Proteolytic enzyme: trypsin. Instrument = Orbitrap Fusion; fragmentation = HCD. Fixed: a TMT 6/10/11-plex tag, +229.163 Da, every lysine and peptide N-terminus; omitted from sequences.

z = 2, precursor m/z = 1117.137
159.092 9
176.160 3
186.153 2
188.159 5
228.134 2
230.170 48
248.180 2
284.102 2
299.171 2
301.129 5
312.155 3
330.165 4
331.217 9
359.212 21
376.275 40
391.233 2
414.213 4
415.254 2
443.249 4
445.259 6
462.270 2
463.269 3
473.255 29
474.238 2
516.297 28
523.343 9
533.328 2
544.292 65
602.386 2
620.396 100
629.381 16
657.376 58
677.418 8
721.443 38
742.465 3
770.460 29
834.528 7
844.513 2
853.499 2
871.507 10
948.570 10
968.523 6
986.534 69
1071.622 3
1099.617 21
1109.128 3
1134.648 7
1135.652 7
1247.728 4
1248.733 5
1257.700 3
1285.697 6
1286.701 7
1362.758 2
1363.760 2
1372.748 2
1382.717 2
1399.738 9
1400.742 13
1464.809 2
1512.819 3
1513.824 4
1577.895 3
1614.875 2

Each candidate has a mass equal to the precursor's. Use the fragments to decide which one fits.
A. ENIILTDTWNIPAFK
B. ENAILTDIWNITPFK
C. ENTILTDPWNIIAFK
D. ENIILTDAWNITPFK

The peptide is ENAILTDIWNITPFK (B).

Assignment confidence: high, 99%
Assigned peaks: 159.09 = W immonium, 228.13 = internal NI, 230.17 = cleaved tag, 299.17 = internal NAI, 301.13 = internal WN, 312.16 = internal LTD-H2O, 330.17 = internal LTD, 331.22 = a1, 359.21 = b1, 376.28 = y1, 414.21 = internal IWN, 443.25 = internal ILTD, 445.26 = a2, 473.26 = b2, 516.30 = a3, 523.34 = y2, 544.29 = b3, 602.39 = y3-H2O, 620.40 = y3, 629.38 = a4, 657.38 = b4, 721.44 = y4, 742.47 = a5, 770.46 = b5, 834.53 = y5, 853.50 = b6-H2O, 871.51 = b6, 948.57 = y6, 968.52 = b7-H2O, 986.53 = b7, 1071.62 = a8, 1099.62 = b8, 1134.65 = y7, 1135.65 = y7 isotope, 1247.73 = y8, 1248.73 = y8 isotope, 1257.70 = a9, 1285.70 = b9, 1286.70 = b9 isotope, 1362.76 = y9, 1363.76 = y9 isotope, 1382.72 = b10-NH3, 1399.74 = b10, 1400.74 = b10 isotope, 1512.82 = b11, 1513.82 = b11 isotope